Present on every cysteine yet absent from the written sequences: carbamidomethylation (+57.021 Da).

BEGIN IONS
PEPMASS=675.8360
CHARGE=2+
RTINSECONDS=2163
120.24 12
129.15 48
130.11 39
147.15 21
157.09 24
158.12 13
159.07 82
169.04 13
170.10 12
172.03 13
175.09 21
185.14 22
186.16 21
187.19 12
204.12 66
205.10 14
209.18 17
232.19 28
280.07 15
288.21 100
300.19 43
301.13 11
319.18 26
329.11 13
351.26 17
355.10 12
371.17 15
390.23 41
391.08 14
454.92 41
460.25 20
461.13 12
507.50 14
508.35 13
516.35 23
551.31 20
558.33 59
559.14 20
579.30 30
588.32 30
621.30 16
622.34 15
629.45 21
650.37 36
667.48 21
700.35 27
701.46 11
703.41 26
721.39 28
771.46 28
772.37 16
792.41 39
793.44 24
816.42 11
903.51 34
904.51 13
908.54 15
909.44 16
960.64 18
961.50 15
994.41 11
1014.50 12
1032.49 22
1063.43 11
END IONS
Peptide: NGFESIDKGDLR
Probability: 99%
Modifications: none; Precursor error: -0.1 ppm; Explained intensity: 24%; Protein: assimilatory sulfite reductase (ferredoxin) (MSMEI_4414, I7FQ98); Location: 64-75; Taxon: Mycolicibacterium smegmatis; Order not shown by the fragments: N1-G2, G9-D10
Assigned peaks:
y1	175.09
y2	288.21
y4	460.25
y5	588.32
y6	703.41
y7	816.42
y8	903.51
y9	1032.49
b2	172.03
b3	319.18
b10	1063.43
y1-H2O	157.09
y9-H2O	1014.50
Imm-F	120.24
y8 M+1	904.51

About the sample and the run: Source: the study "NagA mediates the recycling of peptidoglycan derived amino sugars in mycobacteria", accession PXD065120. The sample originates from Mycolicibacterium smegmatis. Recorded for this sample: material: whole cells; medium: Middlebrook 7H9; time: mid-exponential phase (OD600 0.8); genotype: nagA deletion mutant. The peptides come from proteins digested with trypsin. Acquired on Orbitrap Fusion. Low-resolution MS/MS; allow 0.5 m/z on fragment masses.